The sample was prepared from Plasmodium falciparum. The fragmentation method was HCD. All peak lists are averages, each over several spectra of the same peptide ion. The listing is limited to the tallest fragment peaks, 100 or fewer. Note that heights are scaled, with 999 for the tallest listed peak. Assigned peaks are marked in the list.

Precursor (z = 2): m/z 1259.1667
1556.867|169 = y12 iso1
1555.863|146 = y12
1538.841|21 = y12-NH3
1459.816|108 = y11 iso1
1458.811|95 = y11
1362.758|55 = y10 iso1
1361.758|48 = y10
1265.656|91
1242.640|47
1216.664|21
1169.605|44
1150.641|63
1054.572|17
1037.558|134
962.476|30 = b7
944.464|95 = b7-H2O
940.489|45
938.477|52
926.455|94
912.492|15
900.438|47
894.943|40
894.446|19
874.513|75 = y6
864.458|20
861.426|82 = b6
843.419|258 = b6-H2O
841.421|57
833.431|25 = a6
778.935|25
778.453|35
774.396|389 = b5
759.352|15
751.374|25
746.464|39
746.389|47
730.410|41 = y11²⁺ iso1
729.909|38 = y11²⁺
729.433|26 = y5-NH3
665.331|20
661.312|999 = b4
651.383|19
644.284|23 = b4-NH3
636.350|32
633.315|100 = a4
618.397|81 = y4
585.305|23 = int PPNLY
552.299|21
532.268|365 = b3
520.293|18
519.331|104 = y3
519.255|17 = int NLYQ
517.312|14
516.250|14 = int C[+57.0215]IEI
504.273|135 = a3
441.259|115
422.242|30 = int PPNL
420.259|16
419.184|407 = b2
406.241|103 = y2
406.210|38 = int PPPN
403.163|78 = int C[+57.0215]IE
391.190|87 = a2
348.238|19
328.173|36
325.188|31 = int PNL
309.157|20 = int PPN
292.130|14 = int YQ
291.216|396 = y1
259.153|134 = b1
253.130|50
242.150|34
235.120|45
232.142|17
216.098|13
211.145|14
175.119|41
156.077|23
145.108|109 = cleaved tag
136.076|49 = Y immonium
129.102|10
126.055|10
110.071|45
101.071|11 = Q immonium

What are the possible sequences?
[+144.1021]-NC[+57.0215]IEISTPPPNLYQQVIDK[+144.1021], 99%